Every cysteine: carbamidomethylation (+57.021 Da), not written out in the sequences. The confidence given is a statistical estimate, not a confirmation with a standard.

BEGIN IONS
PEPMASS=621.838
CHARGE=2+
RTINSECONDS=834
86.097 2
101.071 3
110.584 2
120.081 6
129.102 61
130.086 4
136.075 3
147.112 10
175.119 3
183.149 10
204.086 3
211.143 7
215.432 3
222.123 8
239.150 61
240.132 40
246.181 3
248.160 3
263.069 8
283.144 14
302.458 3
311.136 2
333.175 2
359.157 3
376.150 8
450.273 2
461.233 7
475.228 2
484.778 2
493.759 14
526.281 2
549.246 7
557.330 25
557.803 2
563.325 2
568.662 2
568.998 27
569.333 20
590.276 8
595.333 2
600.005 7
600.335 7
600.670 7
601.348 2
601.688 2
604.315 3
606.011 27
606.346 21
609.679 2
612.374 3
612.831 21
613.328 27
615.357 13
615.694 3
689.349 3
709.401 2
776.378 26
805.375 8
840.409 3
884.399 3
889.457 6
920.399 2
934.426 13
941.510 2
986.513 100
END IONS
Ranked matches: {"QKPISVEQGEK": "99%"}
Chemical formula: C53H91N15O19
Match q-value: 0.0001
From protein: Cdc42 homolog (100116519, A0A7M7G7I9)
Residues: 134-144
Neutral mass: 1241.661 Da
Order not fixed by the main ion series: G9-E10
Fragment matches:
- 86.097: imm L/I
- 101.071: a1+
- 129.102: y1-H2O+
- 130.086: y1-NH3+
- 147.112: y1+
- 183.149: internal-PI-CO
- 211.143: internal-PI
- 239.150: b2-H2O+
- 240.132: b2-NH3+
- 333.175: y3+
- 450.273: b4-NH3+
- 461.233: y4+
- 493.759: y9++
- 526.281: internal-PISVE
- 557.803: y10++
- 590.276: y5+
- 612.831: precursor-H2O++
- 613.328: precursor-NH3++
- 689.349: y6+
- 776.378: y7+
- 889.457: y8+
- 986.513: y9+

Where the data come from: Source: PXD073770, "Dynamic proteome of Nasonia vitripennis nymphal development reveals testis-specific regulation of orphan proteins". The biological source of the sample is Nasonia vitripennis. Cleaved with trypsin. Mass spectrometer used: Q Exactive HF.